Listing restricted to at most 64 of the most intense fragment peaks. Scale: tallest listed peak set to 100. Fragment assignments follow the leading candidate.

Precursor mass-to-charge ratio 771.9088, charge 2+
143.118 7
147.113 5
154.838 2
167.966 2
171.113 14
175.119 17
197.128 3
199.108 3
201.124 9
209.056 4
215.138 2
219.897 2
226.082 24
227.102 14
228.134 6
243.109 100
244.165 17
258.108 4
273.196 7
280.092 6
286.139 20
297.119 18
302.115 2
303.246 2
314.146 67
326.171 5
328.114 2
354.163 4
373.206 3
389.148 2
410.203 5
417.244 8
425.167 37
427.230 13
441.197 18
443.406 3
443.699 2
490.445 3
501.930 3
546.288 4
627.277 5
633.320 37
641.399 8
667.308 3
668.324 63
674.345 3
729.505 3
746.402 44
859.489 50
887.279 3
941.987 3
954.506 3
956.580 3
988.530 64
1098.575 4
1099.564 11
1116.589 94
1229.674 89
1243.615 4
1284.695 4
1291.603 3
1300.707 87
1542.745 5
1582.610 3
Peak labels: 175.12 y1 +R, 417.24 y3 +LE, 546.29 y4 +E, 633.32 y5 +S, 746.40 y6 +I, 859.49 y7 +L, 988.53 y8 +E, 1116.59 y9 +Q, 1229.67 y10 +L, 1300.71 y11 +A, 243.11 b2 +NQ, 314.15 b3 +A, 427.23 b4 +L, 1098.58 y9-H2O, 1099.56 y9-NH3, 226.08 b2-NH3, 297.12 b3-NH3, 410.20 b4-NH3, 667.31 b6-NH3, 201.12 IS internal, 258.11 QE internal
Peptide: NQALQELISELER
Est. probability: 0.99
Modifications: none | Calculated mass: 1541.8049 Da | Backbone bonds with an ion: 10 of 12 | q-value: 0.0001 | Species: Mus musculus | Observed mass: 1541.803 Da | Stretches of unproven order: N1-Q2, L11-E12

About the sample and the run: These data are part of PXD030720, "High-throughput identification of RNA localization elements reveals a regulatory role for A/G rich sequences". Sample source (organism): Mus musculus. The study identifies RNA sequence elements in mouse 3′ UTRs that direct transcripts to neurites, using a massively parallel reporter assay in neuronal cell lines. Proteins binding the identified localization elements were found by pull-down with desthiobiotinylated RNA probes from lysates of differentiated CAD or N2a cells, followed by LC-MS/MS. Proteolysis: trypsin. Spectrometer: Q Exactive HF. Processing: isotope clusters collapsed and converted to charge 1; other peaks left as measured.